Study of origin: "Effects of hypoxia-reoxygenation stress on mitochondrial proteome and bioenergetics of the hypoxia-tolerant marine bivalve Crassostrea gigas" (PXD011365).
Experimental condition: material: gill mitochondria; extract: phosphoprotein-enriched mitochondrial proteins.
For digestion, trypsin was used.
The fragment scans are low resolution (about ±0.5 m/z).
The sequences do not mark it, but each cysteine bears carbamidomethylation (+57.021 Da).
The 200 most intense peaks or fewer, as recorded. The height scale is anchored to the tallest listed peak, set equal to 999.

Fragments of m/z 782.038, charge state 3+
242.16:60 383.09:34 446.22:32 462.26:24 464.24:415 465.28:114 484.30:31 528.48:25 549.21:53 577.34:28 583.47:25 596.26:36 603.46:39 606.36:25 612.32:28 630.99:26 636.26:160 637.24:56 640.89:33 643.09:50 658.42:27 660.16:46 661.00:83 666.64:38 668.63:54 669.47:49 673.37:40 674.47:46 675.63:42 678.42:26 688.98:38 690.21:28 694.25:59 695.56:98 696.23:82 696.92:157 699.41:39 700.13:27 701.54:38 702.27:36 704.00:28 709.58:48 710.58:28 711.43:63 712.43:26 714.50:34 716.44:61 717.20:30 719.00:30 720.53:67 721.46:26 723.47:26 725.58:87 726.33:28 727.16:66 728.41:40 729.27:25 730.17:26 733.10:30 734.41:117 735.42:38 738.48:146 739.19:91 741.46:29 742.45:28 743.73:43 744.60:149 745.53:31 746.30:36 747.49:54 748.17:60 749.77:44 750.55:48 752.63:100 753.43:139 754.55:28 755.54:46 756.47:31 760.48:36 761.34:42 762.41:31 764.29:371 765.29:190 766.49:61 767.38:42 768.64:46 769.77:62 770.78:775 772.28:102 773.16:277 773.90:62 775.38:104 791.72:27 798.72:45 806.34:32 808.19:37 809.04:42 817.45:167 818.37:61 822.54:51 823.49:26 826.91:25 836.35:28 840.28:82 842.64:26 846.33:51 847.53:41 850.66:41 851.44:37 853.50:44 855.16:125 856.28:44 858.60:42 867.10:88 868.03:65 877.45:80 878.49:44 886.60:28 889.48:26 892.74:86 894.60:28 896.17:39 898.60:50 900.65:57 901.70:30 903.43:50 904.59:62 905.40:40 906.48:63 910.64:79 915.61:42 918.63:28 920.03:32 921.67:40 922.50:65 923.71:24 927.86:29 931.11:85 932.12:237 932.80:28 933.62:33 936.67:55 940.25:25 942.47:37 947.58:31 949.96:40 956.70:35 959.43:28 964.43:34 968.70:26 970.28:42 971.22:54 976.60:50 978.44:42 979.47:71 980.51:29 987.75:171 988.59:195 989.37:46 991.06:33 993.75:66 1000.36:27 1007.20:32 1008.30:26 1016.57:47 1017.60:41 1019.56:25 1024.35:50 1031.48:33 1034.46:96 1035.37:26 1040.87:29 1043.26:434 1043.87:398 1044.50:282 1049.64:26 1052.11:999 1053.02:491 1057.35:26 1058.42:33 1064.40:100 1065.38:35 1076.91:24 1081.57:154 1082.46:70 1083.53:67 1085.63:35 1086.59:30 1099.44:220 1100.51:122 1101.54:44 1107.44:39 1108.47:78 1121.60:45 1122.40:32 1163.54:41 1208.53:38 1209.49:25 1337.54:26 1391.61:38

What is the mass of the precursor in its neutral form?
2343.092 Da, found by subtracting 1.00728 from the m/z and multiplying the difference by 3.

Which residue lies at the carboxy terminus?
Arginine, i.e. R.

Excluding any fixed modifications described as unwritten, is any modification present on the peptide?
None to report.

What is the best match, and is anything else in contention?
{"LQQNQVEIHDDFIQSCVDR": 0.99}

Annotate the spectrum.
1052.11 y17++, 1043.26 y17-H2O++, 764.29 y6, 765.29 y6 iso1, 817.45 y13++, 636.26 y5, 744.60 y18+++ or y12-NH3++, 855.16 b14++, 734.41 b12++, 867.10 y14++, 725.58 b12-H2O++, 931.11 y15++, 661.00 b11++, 840.28 b7, 696.23 y11++, 877.45 y7, 711.43 b6, 242.16 b2, 637.24 y5 iso1, 549.21 y4, 878.49 y7 iso1, 1391.61 y11, 484.30 b4, 612.32 b5, 712.43 b6 iso1

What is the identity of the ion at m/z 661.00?
m/z 661.00 = b11++; the first 11 residues (LQQNQVEIHDD), charge 2+.